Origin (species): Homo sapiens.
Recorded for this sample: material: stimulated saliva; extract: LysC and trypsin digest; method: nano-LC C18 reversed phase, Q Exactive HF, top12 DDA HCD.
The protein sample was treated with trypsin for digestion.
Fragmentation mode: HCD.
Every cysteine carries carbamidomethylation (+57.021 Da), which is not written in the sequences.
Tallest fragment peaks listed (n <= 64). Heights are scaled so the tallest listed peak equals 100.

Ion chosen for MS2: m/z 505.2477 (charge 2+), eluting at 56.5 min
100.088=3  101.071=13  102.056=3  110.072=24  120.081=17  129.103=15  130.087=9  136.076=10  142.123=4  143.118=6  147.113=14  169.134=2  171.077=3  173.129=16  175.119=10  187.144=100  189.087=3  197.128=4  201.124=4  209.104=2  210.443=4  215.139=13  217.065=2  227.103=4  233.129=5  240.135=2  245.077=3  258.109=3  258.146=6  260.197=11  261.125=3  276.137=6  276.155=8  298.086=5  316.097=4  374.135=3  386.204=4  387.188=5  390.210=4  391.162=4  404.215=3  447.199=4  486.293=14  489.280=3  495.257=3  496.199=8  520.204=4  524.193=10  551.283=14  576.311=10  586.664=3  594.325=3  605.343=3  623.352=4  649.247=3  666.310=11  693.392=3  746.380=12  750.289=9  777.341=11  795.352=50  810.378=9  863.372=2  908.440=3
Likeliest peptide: TIEDFQQ(+0.98)K (prob. 99%)
Elemental formula: C44H68N10O17; Theoretical neutral mass: 1008.4764 Da; Backbone bonds with an ion: 7 of 7; Protein match: Keratin, type I cuticular Ha6 (KRT36, O76013); Position in protein: 146-153
Marked peaks:
a_2	187.14
y_6	795.35
Imm-F	120.08
y_1-H2O	129.10
y_4	551.28
y_1	147.11
Imm-Q	101.07
b_2	215.14
y_5	666.31
y_6-H2O	777.34
y_1-NH3	130.09
y_2	276.16
int FQ	276.14
y_2-H2O	258.15
y_3-NH3	387.19
int DFQ	391.16
int EDFQ	520.20
b_2-H2O	197.13
y_3-H2O	386.20
y_3	404.22
int ED	245.08
Imm-E	102.06
y_7	908.44
int QQ(+0.98)	258.11
b_7	863.37